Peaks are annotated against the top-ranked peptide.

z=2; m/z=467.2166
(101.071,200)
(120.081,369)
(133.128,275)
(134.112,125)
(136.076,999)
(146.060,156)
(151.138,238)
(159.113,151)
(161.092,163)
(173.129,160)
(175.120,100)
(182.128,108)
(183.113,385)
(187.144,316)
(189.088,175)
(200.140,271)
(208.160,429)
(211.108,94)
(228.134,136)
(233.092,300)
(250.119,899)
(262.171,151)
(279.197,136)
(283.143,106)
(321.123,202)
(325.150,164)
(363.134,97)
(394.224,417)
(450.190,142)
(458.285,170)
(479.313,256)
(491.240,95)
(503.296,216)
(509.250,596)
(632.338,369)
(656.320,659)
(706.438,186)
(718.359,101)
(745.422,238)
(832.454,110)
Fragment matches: 136.08 Y immonium, 250.12 a2, 656.32 y6, 509.25 y5, 208.16 y2, 394.22 y4, 120.08 F immonium, 133.13 y1-H2O, 151.14 y1, 134.11 y1-NH3, 491.24 y5-H2O
Match: NYFDGEGK(+4)
How sure: confident, 99%
Formula: C41H52[2H]4N10O15
Explained intensity: 49%
Cleavages seen: 5 of 7
Source protein: Kinesin-like protein KIF23 (KIF23, Q02241)
Location: 399-406
Neutral mass: 932.419 Da

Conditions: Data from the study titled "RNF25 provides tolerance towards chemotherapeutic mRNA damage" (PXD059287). Organism: Homo sapiens. Recorded for this sample: strain: HAP1; material: cells; dose: 5 µM; time: 4 hours; extract: diGly (ubiquitin remnant) peptide enrichment. Digestion of the proteins employed trypsin. Tandem mass spectra were obtained on Q Exactive Plus by means of HCD fragmentation.